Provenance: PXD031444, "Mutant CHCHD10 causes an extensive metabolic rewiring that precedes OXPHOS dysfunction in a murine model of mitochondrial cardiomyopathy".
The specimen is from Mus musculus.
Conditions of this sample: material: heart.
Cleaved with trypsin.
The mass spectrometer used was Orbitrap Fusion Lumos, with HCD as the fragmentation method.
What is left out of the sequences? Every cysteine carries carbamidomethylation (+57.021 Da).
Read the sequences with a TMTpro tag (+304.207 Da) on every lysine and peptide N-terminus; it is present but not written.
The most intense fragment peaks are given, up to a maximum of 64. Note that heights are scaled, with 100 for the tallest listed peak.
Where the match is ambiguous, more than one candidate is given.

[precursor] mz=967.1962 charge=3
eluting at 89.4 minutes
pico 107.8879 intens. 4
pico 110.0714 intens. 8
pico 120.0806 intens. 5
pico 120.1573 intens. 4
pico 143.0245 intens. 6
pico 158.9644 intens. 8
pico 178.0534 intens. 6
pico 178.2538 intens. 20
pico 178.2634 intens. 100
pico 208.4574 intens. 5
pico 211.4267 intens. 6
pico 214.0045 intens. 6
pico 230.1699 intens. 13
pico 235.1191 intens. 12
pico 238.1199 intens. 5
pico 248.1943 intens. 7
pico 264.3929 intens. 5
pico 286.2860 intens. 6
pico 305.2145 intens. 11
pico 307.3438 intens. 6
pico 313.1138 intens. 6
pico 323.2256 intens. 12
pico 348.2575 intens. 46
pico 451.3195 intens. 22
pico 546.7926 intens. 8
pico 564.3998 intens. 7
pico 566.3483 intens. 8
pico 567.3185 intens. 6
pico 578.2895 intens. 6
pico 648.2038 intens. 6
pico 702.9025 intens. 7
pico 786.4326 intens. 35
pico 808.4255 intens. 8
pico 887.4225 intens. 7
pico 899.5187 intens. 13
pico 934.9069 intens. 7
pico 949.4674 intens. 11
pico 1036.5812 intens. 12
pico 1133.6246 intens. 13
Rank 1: LM(ox)NESLM(ox)LVTALNPHIGYDK
Probability correct: 90%
PTMs: oxidation on M2 and oxidation on M7 | Molecular formula: C116[13C]14H213N27[15N]4O38S2 | Precursor error: +6.5 ppm | Backbone bonds with an ion: 7 of 19 | Precursor neutral mass: 2898.567 Da | Order not shown by the fragments: L1-E4, S5-N13, G17-Y18
Assignments:
ion	m/z
y4	786.4326
y1	451.3195
y5	899.5187
y7	1133.6246
y6	1036.5812
intact tag	305.2145
imm H	110.0714
b4	808.4255
y2	566.3483
y7++	567.3185